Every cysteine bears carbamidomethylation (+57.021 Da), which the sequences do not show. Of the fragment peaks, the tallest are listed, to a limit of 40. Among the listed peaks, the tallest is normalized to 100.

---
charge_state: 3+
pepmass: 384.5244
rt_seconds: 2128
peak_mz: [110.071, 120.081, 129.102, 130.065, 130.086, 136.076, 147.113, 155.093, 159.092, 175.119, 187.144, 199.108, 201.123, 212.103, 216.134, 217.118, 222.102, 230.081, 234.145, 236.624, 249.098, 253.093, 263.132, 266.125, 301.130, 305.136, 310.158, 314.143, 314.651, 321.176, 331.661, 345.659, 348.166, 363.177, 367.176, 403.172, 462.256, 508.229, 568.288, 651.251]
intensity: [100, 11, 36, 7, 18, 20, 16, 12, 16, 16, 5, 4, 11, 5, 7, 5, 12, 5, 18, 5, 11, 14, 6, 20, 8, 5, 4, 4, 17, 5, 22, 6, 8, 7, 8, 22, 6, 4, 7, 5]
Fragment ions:
y1 147.113
y2 234.145
y4 462.256
b2 266.125
b3 367.176
b5^2 345.659
b6^2 403.172
y1-18 129.102
y1-17 130.086
y2-18 216.134
y2-17 217.118
b2-17 249.098
int. LS 201.123
int. HD 253.093
Imm-H 110.071
Imm-W 159.092
Putative peptide: HQTWHDLSK (0.99)
Mods: none
Error: -0.5 ppm
Cleavages seen: 6 of 8
Stretches of unproven order: H1-Q2, W4-H5

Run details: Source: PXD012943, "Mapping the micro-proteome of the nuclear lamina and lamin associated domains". Organism: Mus musculus. The proteins had been digested by trypsin. Run on LTQ Orbitrap, fragmented with HCD.